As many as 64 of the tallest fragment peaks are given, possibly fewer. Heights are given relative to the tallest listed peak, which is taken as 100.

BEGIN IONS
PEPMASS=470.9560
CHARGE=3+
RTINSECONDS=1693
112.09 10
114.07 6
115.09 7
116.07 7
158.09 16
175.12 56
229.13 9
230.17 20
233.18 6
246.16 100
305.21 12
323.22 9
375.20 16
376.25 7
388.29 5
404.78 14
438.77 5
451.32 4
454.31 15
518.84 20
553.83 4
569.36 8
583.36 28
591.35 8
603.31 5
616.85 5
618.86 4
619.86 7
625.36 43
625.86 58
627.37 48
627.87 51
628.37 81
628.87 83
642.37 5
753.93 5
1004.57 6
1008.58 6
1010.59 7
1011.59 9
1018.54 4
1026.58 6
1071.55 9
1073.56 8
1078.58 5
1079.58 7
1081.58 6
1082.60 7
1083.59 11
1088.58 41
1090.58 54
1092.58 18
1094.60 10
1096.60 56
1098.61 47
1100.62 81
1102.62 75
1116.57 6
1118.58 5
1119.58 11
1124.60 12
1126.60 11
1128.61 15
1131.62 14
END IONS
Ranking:
  (tmtpro)-AK(tmtpro)VEEAR (prob. 99%)
Molecular formula: C49[13C]14H109N13[15N]4O18; Mass error: -1.8 ppm; Explained intensity: 23%; Bonds covered: 6 of 6; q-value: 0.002; Residues whose order the peaks leave open: none
Matched peaks: 246.16: y2, 175.12: y1, 583.36: b5++, 518.84: b4++, 158.09: y1-NH3, 375.20: y3, 454.31: b3++, 404.78: b2++, 305.21: tag ion, 112.09: immonium R-NH3, 229.13: y2-NH3, 376.25: b1, 603.31: y5

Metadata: The sample comes from Homo sapiens. Peptides were generated by digestion with trypsin. Mass spectrometer: Orbitrap Exploris 480. Fragmentation method: HCD.